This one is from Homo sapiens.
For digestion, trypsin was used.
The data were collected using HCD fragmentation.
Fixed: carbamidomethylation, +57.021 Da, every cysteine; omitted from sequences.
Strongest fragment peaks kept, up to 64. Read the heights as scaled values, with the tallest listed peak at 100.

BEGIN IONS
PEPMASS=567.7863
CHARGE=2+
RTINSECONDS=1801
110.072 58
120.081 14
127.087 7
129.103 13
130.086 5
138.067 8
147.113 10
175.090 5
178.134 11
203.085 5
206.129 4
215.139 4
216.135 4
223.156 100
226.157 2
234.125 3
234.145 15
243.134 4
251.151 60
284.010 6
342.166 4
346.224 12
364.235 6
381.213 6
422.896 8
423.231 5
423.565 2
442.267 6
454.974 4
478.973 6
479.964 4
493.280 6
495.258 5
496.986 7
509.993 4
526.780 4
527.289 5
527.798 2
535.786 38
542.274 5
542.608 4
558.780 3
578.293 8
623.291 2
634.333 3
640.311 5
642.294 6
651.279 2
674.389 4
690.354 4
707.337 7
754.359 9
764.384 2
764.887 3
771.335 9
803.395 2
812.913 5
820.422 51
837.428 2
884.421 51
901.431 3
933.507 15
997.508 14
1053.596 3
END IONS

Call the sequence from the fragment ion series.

The uncharged mass of the precursor at m/z 567.7863 (2+) is 1133.558 Da.

The y series is read from the C-terminus and starts from water plus a proton (19.018):
y1 147.113: +128.095 = K
y2 234.145: +87.032 = S
y3 381.213: +147.068 = F
y4 495.258: +114.045 = N
y5 642.294: +147.036 = M(+15.99)
y6 771.335: +129.041 = E
y7 884.421: +113.086 = L/I
y8 997.508: +113.087 = L/I
From the final y ion to the whole peptide (MH+): 137.06 = H

b series, N-terminal residue first, counted from a proton (1.007):
b2 251.151: +250.144 = maybe H + L/I; order not shown
b3 364.235: +113.084 = L/I
b4 493.280: +129.045 = E
b5 640.311: +147.031 = M(+15.99)
b6 754.359: +114.048 = N
b7 901.431: +147.072 = F
From the final b ion to the whole peptide (MH+ minus water): 215.12 = maybe K + S; order not shown

Assigned peptide HILEM(ox)NFSK, theoretical mass 1133.554 Da. Note that the steps do not separate L from I.

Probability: 99%
Identified fragments: 223.16 is a2; 251.15 is b2; 110.07 is immonium H; 884.42 is y7; 820.42 is y7-CH4SO; 535.79 is precursor-CH4SO^2; 933.51 is y8-CH4SO; 234.15 is y2; 120.08 is immonium F; 997.51 is y8; 129.10 is y1-H2O; 346.22 is b3-H2O; 147.11 is y1; 754.36 is b6; 771.34 is y6; 578.29 is y5-CH4SO; 707.34 is y6-CH4SO; 642.29 is y5; 493.28 is b4; 364.24 is b3; 381.21 is y3; 640.31 is b5; 130.09 is y1-NH3; 495.26 is y4; 243.13 is internal LE; 215.14 is internal LE-CO; 216.14 is y2-H2O; 558.78 is precursor-H2O^2; 901.43 is b7; 837.43 is b7-CH4SO